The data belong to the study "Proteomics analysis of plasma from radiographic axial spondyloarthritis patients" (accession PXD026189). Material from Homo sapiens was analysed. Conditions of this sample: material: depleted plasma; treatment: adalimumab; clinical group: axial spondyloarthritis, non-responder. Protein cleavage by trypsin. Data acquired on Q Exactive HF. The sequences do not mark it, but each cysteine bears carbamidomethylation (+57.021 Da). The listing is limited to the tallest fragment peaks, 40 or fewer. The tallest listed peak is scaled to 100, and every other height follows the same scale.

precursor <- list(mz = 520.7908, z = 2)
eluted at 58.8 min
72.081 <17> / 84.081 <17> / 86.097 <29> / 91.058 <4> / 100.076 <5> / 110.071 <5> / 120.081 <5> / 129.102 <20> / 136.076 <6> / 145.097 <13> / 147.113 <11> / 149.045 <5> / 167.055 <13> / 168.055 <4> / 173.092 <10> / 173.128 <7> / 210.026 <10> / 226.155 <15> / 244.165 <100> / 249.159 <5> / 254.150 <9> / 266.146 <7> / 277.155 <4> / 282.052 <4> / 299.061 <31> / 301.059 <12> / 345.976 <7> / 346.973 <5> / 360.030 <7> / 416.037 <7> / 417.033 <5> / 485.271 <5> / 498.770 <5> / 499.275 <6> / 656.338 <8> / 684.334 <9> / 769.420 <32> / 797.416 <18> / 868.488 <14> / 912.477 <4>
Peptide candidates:
* ATGQ[+0.9840]KAAPAPK, likely
Observed mass: 1039.567 Da
Matched peaks: 244.165 (y2) | 769.420 (a9) | 129.102 (y1-H2O) | 797.416 (b9) | 84.081 (imm. K-NH3) | 226.155 (y2-H2O) | 868.488 (y9) | 145.097 (a2) | 147.113 (y1) | 173.092 (b2) | 485.271 (y10^2+)